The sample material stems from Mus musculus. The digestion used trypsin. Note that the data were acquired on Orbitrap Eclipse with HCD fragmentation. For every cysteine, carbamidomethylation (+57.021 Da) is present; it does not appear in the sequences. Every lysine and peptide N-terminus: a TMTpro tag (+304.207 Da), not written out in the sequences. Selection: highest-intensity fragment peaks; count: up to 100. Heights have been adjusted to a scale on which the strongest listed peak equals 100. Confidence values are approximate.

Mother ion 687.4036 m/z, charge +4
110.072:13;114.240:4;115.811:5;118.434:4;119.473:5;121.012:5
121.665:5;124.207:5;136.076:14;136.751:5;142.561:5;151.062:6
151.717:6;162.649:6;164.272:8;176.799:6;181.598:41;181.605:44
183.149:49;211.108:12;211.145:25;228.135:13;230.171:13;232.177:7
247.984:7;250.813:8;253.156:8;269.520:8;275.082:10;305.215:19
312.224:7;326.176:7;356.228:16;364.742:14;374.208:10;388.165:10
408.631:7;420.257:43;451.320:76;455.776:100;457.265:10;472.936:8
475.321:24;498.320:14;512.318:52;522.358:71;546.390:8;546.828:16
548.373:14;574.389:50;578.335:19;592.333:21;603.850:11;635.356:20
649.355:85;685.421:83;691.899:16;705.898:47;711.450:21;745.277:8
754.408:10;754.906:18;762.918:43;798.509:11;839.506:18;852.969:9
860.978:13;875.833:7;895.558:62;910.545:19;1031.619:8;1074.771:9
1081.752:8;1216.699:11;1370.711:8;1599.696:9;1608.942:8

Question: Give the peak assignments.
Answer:
- Imm-H, 110.072
- Imm-Y, 136.076
- int LP-CO, 183.149
- int LP, 211.145
- int NL, 228.135
- int CN, 275.082
- whole tag, 305.215
- b4++, 356.228
- int PIY, 374.208
- int ICN, 388.165
- b5++, 420.257
- y1, 451.320
- b6++, 455.776
- b2, 475.321
- b7++, 512.318
- y2, 522.358
- a3, 546.390
- b3, 574.389
- b8++, 592.333
- b9++, 649.355
- y3, 685.421
- b10++, 705.898
- b4, 711.450
- b11-NH3++, 754.408
- b11++, 762.918
- y4, 798.509
- b5, 839.506
- b13-H2O++, 860.978
- y5, 895.558
- b6, 910.545

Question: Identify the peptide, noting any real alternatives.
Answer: GLVHQAICNLNITLPIYAK
Est. probability: 0.99

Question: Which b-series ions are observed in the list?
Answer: b2, b3, b4, b5, b6, b7, b8, b9, b10 and b11.

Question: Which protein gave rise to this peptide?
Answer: Ankyrin-2 (Ank2, Q8C8R3), residues 1406 to 1424.